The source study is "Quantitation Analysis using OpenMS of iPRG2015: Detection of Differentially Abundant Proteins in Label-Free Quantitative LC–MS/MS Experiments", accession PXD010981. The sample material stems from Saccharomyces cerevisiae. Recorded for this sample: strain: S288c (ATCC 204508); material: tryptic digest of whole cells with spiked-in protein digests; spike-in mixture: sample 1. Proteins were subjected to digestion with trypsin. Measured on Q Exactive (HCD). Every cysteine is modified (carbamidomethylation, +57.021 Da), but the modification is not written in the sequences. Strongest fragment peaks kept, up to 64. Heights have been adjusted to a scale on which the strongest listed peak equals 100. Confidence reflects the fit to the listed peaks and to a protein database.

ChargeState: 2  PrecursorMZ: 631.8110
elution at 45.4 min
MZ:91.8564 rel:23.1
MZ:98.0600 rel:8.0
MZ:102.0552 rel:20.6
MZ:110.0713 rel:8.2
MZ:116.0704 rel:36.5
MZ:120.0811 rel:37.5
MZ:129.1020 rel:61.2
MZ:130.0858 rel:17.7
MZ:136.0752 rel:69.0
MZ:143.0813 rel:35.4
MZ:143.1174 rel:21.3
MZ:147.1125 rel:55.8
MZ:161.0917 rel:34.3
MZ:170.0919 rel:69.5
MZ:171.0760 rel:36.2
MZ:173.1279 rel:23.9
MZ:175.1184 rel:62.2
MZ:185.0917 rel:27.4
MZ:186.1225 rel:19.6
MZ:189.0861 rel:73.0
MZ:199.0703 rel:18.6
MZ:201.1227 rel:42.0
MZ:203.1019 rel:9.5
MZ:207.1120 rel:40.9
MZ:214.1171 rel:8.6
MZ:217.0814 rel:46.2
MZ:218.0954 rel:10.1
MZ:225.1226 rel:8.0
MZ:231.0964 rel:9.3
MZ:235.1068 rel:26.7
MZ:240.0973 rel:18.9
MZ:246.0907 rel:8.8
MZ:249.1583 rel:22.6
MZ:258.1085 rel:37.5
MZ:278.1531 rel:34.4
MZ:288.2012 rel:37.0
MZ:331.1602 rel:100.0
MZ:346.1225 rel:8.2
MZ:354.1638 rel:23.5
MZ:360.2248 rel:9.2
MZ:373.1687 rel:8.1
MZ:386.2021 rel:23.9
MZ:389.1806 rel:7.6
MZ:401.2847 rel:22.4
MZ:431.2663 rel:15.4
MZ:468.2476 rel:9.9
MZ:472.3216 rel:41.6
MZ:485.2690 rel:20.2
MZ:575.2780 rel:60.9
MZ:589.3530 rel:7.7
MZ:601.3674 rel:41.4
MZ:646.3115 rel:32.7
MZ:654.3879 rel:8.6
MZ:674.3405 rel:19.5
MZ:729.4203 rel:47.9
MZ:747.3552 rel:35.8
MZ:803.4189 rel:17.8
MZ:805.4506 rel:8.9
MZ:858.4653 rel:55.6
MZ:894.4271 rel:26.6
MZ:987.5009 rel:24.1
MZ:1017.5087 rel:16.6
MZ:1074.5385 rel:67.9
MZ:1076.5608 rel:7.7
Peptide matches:
#1 STSEEQEALLR (near certain)
Formula: C51H87N15O22 | Mass error: -6.0 ppm | Bond coverage: 9 of 10 | Protein: Transcription regulatory protein SNF2 (SNF2, P22082) | Position in protein: 1245-1255 | Species: Saccharomyces cerevisiae | Observed mass: 1261.607 Da
Peaks accounted for: 175.1184 y1 +R, 288.2012 y2 +L, 401.2847 y3 +L, 472.3216 y4 +A, 601.3674 y5 +E, 729.4203 y6 +Q, 858.4653 y7 +E, 987.5009 y8 +E, 1074.5385 y9 +S, 189.0861 b2 +ST, 171.0760 b2-H2O, 258.1085 b3-H2O, 161.0917 a2, 346.1225 int SEE, 102.0552 immonium E